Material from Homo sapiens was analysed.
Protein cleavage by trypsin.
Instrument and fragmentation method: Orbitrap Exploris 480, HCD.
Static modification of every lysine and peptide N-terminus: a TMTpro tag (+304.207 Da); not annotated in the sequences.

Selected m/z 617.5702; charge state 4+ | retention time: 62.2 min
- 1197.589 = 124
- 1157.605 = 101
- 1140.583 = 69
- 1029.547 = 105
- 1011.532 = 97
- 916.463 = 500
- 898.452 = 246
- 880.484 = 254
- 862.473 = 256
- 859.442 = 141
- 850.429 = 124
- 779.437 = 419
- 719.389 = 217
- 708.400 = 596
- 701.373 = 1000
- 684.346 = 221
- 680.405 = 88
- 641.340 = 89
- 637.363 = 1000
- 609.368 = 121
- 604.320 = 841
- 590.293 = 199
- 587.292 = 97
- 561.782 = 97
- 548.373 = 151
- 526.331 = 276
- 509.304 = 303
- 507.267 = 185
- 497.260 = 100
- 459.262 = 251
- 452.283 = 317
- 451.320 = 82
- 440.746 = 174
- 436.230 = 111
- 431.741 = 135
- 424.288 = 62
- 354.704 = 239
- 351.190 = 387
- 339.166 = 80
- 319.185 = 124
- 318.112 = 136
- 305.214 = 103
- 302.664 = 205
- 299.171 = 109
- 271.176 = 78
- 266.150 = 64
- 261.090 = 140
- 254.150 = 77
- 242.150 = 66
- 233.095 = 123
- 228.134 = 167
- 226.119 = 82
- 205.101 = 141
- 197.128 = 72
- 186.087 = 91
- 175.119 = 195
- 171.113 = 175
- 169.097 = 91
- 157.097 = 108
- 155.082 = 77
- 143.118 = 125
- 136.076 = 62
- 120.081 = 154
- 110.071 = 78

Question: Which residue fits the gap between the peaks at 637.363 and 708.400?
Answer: gap=71.037; residue=alanine (A); residue mass=71.037

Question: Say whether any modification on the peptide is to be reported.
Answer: No, nothing to report.

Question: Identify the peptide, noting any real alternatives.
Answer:
  FGQAATMEGIGAIGGTPPAFNR: 99%

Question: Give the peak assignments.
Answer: {"637.363": "b3", "701.373": "y6", "604.320": "y5", "708.400": "b4", "916.463": "y9", "779.437": "b5", "351.190": "y6²⁺", "452.283": "b1", "509.304": "b2", "862.473": "b6-H2O", "880.484": "b6", "898.452": "y9-H2O", "684.346": "y6-NH3", "302.664": "y5²⁺", "175.119": "y1", "507.267": "y4", "171.113": "internal GI", "228.134": "internal GIG", "120.081": "Imm-F", "859.442": "y8", "205.101": "internal TM-CO", "261.090": "internal ME", "318.112": "internal MEG", "143.118": "internal GI-CO", "1197.589": "b9", "233.095": "internal TM", "609.368": "a3", "436.230": "y3", "299.171": "internal GIGA", "1029.547": "y10", "305.214": "intact tag", "1157.605": "y12", "587.292": "y5-NH3", "1011.532": "b7", "169.097": "internal PA", "186.087": "internal GQ", "680.405": "a4", "242.150": "internal IGA", "266.150": "internal PPA", "424.288": "a1"}

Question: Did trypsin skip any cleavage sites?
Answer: No, none.

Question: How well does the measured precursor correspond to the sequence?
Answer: Theoretical m/z 617.5735; mass error -5.4 ppm.